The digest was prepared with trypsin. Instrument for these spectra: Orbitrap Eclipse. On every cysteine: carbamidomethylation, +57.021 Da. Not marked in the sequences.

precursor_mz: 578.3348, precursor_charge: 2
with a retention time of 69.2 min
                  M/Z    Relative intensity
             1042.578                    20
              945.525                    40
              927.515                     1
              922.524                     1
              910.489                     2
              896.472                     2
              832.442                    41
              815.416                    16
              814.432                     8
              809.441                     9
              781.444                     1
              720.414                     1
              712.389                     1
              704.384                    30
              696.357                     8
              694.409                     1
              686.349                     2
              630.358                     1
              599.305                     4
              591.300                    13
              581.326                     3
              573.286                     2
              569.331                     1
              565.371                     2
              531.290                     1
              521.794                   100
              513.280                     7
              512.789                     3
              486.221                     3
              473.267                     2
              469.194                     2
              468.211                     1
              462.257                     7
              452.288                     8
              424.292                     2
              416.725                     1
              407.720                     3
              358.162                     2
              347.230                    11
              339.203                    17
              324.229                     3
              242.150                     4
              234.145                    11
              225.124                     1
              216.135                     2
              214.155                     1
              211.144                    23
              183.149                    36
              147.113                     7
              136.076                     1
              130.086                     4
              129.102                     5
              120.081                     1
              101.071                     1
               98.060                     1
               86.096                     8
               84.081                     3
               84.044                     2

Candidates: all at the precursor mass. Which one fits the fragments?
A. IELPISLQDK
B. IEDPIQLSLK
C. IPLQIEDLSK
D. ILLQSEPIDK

Option C. Matches among the b and y ions: 3 for A, 8 for B, 19 for C and 4 for D.

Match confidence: 99%
Identified fragments:
84.044 → imm E-H2O
84.081 → imm K-NH3
86.096 → imm L/I
101.071 → imm Q
129.102 → y1-H2O
130.086 → y1-NH3
147.113 → y1
183.149 → a2
211.144 → b2
214.155 → internal-LQ-CO
216.135 → y2-H2O
234.145 → y2
242.150 → internal-LQ
324.229 → b3
339.203 → internal-PLQ
347.230 → y3
358.162 → internal-IED
407.720 → y7-H2O^2
416.725 → y7^2
424.292 → a4
452.288 → b4
462.257 → y4
473.267 → y8^2
486.221 → internal-QIED
512.789 → y9-H2O^2
513.280 → y9-NH3^2
521.794 → y9^2
565.371 → b5
569.331 → parent-H2O^2
573.286 → y5-H2O
581.326 → internal-PLQIE
591.300 → y5
694.409 → b6
696.357 → internal-PLQIED
704.384 → y6
781.444 → a7
809.441 → b7
814.432 → y7-H2O
815.416 → y7-NH3
832.442 → y7
922.524 → b8
927.515 → y8-H2O
945.525 → y8
1042.578 → y9